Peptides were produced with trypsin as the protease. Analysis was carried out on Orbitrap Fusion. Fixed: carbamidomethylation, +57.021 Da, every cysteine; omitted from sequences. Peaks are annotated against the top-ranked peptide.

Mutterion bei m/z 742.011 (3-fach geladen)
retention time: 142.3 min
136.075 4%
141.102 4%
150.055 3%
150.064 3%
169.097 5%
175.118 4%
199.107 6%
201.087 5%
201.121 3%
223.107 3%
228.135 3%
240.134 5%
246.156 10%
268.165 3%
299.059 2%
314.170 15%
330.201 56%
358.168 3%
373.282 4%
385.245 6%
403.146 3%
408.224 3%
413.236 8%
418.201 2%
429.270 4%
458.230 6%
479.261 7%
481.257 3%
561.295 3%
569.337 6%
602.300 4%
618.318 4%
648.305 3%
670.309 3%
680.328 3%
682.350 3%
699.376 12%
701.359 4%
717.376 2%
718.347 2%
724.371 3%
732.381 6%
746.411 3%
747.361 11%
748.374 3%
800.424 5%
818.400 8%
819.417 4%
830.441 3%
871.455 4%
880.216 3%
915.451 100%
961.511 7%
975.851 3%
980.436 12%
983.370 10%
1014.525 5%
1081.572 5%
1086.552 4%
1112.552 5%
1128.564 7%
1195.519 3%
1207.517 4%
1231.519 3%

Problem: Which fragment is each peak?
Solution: 175.12 y1 +R, 246.16 y2 +A, 418.20 y4 +GD, 618.32 y6 +TV, 747.36 y7 +E, 818.40 y8 +A, 915.45 y9 +P, 458.23 y9(2+), 1014.53 y10 +V, 1128.56 y11 +N, 983.37 b8, 268.17 int VPA, 136.08 imm. Y

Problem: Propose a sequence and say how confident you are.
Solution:
1. MDQSTYEQINVPAETVGDAR: 99%

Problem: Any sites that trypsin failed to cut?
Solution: No site was missed.

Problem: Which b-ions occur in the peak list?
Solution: b8.